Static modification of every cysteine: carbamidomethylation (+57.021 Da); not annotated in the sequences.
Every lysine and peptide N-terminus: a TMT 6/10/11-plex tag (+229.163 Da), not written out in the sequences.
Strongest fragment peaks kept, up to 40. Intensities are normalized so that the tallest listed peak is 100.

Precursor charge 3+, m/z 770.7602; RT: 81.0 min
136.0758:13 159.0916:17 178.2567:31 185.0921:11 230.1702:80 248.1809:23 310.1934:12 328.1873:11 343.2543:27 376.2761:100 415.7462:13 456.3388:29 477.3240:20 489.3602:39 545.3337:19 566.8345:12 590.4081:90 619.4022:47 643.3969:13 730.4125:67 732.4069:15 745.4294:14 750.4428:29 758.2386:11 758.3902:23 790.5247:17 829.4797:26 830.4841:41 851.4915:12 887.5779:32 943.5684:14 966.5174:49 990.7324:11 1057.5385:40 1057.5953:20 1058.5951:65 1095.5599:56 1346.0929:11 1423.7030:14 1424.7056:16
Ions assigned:
376.2761	y1 +K
489.3602	y2 +I
590.4081	y3 +T
790.5247	y5 +SL
887.5779	y6 +P
343.2543	b1 +I
456.3388	b2 +L
619.4022	b3 +Y
750.4428	b4 +M
851.4915	b5 +T
966.5174	b6 +D
1095.5599	b7 +E
1423.7030	b10 +VND
185.0921	int(PS)
136.0758	imm(Y)
230.1702	whole tag
1424.7056	b10 13C
Sequences that fit:
1) ILYMTDEVNDPSLTIK	firm
Modified residues: only the fixed ones
Molecular formula: C98[13C]8H174N20[15N]2O32S
Calculated mass: 2309.2594 Da
Share of listed intensity explained: 56%
Cleavages seen: 12 of 15
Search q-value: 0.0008
Source protein: Cytochrome c oxidase subunit 2 (MT-CO2, P00403)
Location: 83-98

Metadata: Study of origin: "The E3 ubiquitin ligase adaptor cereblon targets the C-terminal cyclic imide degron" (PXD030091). Species in the dataset: Homo sapiens and Bos taurus. The study maps C-terminal cyclic imide post-translational modifications in proteins and tests whether the E3 ligase adaptor cereblon recognises them as degrons. Proteomes of tissues (red blood cells, bovine lens) and human cell lines were profiled by TMT-labelled quantitative proteomics to see how cereblon regulates these modifications globally. Proteins were cut into peptides with trypsin. The instrument was Orbitrap Fusion Lumos, and the fragmentation method was HCD.